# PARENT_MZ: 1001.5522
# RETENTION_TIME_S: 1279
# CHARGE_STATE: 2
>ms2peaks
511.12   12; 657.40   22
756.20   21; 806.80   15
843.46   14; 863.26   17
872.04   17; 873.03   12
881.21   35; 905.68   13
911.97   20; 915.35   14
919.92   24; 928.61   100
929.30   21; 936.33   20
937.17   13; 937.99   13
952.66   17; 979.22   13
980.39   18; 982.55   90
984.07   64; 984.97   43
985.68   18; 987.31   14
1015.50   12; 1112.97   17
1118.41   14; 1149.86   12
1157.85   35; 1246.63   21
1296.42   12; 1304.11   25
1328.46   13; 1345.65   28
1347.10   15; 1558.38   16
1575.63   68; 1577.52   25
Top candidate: LQGKPQSHELKVHEMLK
Match confidence: 99%
Theoretical neutral mass: 2001.0830 Da; Precursor mass error: +3.4 ppm; Explained intensity: 36%; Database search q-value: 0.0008; Species: Homo sapiens; Neutral mass: 2001.090 Da; Order not fixed by the main ion series: L1-Q2, G3-K4, P5-L10, H13-L16
Explained peaks:
ion	m/z
y5	657.40
y6	756.20
y13	1575.63
y15++	881.21
b10	1118.41
b11	1246.63
b12	1345.65
b16++	928.61
y8-NH3	980.39
b9-H2O	987.31
b15++ or y15-H2O++	872.04

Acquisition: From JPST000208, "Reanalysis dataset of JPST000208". The biological material was derived from Homo sapiens. Recorded for this sample: material: cultured cells; health: colorectal cancer; mixed cell lines: SW480 (non-metastatic) and SW620 (metastatic). For digestion, trypsin was used. Run on LTQ Orbitrap Velos. Expect fragment mass errors of up to 0.5 m/z.